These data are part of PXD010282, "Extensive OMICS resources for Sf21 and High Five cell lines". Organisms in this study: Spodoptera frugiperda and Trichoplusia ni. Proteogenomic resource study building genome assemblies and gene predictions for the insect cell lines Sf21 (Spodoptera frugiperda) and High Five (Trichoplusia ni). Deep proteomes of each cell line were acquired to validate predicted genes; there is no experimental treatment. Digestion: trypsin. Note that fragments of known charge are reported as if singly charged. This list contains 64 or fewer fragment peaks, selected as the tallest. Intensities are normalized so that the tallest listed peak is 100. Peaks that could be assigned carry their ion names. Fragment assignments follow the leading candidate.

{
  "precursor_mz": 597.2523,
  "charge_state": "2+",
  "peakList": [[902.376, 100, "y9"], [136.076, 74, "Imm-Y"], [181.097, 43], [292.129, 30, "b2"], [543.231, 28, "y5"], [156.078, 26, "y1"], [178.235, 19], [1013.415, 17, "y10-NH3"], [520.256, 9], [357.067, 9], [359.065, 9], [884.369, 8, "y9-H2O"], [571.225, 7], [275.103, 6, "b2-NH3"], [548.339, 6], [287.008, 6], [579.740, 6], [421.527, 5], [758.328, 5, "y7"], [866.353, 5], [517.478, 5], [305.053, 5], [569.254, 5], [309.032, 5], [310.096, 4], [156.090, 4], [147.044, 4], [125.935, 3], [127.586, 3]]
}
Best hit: YQGSSQGGSWH
Confidence: 90%
Next best: n/a
Formula: C51H68N16O18
Calculated monoisotopic mass: 1192.4897 Da
Precursor mass error: +0.2 ppm
Cleavages seen: 4 of 10
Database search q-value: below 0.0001
Species: Trichoplusia ni
Neutral mass: 1192.490 Da
Order taken from the database: Y1-Q2, G3-S4, S5-Q6, G7-W10